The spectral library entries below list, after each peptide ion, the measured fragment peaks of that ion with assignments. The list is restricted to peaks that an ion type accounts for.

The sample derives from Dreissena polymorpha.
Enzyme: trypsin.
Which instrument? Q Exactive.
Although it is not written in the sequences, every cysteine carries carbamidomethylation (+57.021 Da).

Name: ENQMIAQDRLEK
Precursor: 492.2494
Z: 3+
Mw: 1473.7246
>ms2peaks
peak 102.055 I=10 (a1)
peak 104.053 I=8 (M immonium)
peak 129.102 I=100 (y1-H2O)
peak 130.086 I=30 (y1-NH3)
peak 147.113 I=48 (y1)
peak 216.100 I=5 (a2)
peak 226.082 I=42 (b2-H2O)
peak 354.139 I=26 (b3-H2O)
peak 430.235 I=53 (y7++)
peak 486.776 I=24 (y8++)
peak 545.343 I=9 (y4)
peak 552.296 I=7 (y9++)
peak 607.815 I=7 (y10-NH3++)
peak 660.364 I=19 (y5)
peak 788.420 I=20 (y6)
peak 859.461 I=62 (y7)
peak 972.556 I=14 (y8)
Conf.: near certain, 99%

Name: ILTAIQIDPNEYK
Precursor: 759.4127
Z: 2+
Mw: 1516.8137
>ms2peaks
peak 129.102 I=80 (y1-H2O)
peak 130.086 I=17 (y1-NH3)
peak 136.076 I=31 (Y immonium)
peak 147.112 I=30 (y1)
peak 199.180 I=43 (a2)
peak 227.175 I=38 (b2)
peak 268.165 I=18 (int. LTA-H2O)
peak 286.175 I=17 (int. LTA)
peak 310.212 I=17 (b3-H2O)
peak 341.146 I=18 (int. PNE)
peak 381.249 I=21 (b4-H2O)
peak 399.261 I=17 (b4)
peak 650.314 I=100 (y5)
peak 765.337 I=23 (y6)
peak 878.426 I=26 (y7)
peak 989.457 I=25 (y8-NH3)
peak 1006.479 I=25 (y8)
peak 1119.564 I=19 (y9)
peak 1291.651 I=17 (y11)
Conf.: near certain, 99%

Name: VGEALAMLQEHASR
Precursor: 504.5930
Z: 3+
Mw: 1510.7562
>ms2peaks
peak 110.072 I=19 (H immonium)
peak 129.102 I=100 (a2)
peak 157.097 I=38 (b2)
peak 175.119 I=79 (y1)
peak 256.166 I=16 (int. ALA)
peak 258.109 I=54 (int. GEA)
peak 258.145 I=20 (a3)
peak 262.151 I=19 (y2)
peak 333.185 I=17 (y3)
peak 420.719 I=26 (y7++)
peak 470.248 I=37 (y4)
peak 486.242 I=17 (y8++)
peak 521.759 I=25 (y9++)
peak 578.305 I=8 (y10++)
peak 599.288 I=35 (y5)
peak 710.330 I=13 (y6-NH3)
peak 727.349 I=61 (y6)
peak 840.432 I=59 (y7)
peak 971.473 I=51 (y8)
Conf.: near certain, 99%